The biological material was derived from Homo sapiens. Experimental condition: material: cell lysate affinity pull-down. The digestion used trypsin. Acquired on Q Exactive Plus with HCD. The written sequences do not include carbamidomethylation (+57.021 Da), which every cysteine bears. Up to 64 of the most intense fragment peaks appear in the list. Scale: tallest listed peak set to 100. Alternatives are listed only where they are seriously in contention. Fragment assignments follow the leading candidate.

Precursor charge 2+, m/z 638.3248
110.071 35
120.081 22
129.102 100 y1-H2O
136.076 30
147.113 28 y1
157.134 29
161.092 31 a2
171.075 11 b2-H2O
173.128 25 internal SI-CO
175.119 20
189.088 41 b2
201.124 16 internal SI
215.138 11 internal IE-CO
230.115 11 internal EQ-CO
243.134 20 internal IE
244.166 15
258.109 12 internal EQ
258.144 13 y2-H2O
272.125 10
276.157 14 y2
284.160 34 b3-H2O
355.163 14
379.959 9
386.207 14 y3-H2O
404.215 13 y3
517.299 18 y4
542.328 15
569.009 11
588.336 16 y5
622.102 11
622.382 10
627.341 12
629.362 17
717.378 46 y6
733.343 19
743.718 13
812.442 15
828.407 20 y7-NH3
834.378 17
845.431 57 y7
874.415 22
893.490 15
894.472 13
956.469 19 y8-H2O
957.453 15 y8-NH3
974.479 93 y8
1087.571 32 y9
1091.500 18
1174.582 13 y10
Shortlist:
1. TSIEQEALQEK	very strong
Calculated monoisotopic mass: 1274.6354 Da
Precursor error: -0.3 ppm
Backbone bonds with an ion: 10 of 10
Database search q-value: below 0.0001
Taxon: Homo sapiens
Order taken from the database: none